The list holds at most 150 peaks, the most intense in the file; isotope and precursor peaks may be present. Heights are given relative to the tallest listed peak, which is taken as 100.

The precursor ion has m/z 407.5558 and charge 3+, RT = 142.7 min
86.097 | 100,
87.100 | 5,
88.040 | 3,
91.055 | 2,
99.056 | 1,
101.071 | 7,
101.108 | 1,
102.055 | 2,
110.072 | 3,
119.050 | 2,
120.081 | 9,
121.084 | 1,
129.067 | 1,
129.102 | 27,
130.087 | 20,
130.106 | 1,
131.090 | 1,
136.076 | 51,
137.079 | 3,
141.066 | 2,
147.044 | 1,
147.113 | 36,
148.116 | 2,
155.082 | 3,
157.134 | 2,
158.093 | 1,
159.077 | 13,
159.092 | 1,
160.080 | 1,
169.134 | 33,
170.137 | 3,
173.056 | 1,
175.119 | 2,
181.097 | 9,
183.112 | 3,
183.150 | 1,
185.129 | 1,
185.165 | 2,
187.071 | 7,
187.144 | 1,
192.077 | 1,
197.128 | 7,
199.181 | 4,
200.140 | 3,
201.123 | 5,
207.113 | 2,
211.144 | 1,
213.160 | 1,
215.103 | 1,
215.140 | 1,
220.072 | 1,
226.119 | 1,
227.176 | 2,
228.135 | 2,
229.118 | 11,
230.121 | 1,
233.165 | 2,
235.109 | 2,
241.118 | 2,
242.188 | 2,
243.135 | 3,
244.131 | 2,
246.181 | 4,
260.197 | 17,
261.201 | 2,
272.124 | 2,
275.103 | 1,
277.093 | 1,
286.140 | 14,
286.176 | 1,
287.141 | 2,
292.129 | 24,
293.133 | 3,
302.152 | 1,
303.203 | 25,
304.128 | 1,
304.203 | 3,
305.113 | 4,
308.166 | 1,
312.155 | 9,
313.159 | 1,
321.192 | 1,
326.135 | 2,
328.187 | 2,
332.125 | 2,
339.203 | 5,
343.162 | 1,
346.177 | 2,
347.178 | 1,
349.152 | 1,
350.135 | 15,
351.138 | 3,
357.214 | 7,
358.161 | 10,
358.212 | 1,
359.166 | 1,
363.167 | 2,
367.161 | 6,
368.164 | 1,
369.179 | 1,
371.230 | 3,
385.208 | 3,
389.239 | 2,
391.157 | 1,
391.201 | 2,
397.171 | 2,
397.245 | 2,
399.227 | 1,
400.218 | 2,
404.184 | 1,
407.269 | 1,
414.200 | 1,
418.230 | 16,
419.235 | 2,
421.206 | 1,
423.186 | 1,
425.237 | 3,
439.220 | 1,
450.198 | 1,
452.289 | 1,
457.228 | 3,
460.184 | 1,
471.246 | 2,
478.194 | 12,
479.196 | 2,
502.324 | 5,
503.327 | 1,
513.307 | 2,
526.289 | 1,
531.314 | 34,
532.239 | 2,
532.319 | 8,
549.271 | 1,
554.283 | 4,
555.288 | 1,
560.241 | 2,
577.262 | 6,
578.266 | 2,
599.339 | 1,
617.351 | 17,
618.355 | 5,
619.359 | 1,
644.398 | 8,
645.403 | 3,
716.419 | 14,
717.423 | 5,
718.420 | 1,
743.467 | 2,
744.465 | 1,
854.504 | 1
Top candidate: DAYQVILDGVK
Reliability: 0.99
PTMs: none | Mass error: +0.6 ppm | Share of listed intensity explained: 66% | Species: Homo sapiens | Observed mass: 1219.646 Da | Residues the ladder does not order: D1-A2
Peak annotations:
- y1, 147.113
- y2, 246.181
- y3, 303.203
- y4, 418.230
- y5, 531.314
- y6, 644.398
- y7, 743.467
- b2, 187.071
- b3, 350.135
- b4, 478.194
- b5, 577.262
- y1-H2O, 129.102
- y1-NH3, 130.087
- y3-NH3, 286.176
- y4-H2O, 400.218
- y5-H2O, 513.307
- y8-NH3, 854.504
- b3-H2O, 332.125
- b4-H2O, 460.184
- b5-NH3, 560.241
- a1, 88.040
- a2, 159.077
- a4, 450.198
- a5, 549.271
- int DG, 173.056
- int VI-CO, 185.165
- int IL-CO, 199.181
- int QV-CO, 200.140
- int LD-CO, 201.123
- int AY-CO, 207.113
- int VI, 213.160
- int IL, 227.176
- int QV, 228.135
- int LD, 229.118
- int AY, 235.109
- int DGV, 272.124
- int LDG, 286.140
- int YQ, 292.129
- int AYQ, 363.167
- int LDGV, 385.208
- int ILDG, 399.227
- imm. L/I, 86.097
- imm. Q, 101.071
- imm. K, 101.108
- imm. Y, 136.076
- imm. L/I iso1, 87.100
- y1-H2O iso1, 130.106
- y1-NH3 iso1, 131.090
- imm. Y iso1, 137.079
- y1 iso1, 148.116
- a2 iso1, 160.080
- int LD iso1, 230.121
- int LDG iso1, 287.141
- int YQ iso1, 293.133
- y3 iso1, 304.203
- b3 iso1, 351.138
- y4 iso1, 419.235
- b4 iso1, 479.196
- y5 iso1, 532.319
- b5 iso1, 578.266
- y6 iso1, 645.403
- y7 iso1, 744.465

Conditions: The sample is from Homo sapiens. The proteins underwent trypsin digestion. The spectra were recorded with HCD fragmentation.